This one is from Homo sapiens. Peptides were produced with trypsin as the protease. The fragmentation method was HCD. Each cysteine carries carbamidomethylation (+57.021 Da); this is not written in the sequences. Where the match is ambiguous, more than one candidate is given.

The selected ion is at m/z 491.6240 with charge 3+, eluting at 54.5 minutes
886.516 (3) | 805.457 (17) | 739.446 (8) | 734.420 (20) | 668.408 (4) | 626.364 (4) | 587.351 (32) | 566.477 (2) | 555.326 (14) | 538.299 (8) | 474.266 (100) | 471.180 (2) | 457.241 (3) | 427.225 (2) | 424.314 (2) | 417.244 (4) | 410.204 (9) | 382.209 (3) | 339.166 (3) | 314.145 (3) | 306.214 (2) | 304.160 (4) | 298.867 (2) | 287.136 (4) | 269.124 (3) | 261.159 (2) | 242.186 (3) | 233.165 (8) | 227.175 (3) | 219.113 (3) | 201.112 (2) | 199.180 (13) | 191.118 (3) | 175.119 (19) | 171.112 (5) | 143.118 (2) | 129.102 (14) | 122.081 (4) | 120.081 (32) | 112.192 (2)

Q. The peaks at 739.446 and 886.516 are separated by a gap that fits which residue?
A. Observed 147.070, residue mass 147.068, matched to phenylalanine (F).

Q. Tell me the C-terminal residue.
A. The residue is arginine (R).

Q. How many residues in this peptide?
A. 14 amino acid residues.

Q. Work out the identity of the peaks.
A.
120.081,imm. F
143.118,internal LG-CO
171.112,internal LG
175.119,y(1)
191.118,internal AF-CO
219.113,internal AF
233.165,internal FL-CO
242.186,b(2)
261.159,internal FL
287.136,y(2)-NH3
304.160,y(2)
314.145,internal AGNA
417.244,y(3)
457.241,y(4)-NH3
474.266,y(4)
538.299,b(6)-NH3
555.326,b(6)
587.351,y(5)
668.408,b(7)
734.420,y(6)
739.446,b(8)
805.457,y(7)
886.516,b(9)

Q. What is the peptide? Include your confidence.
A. LKAGNALAFLGLER
Confidence: secure, 98%

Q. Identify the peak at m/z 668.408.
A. Assignment for m/z 668.408: b(7), i.e. the first 7 residues (LKAGNAL), charge 1+.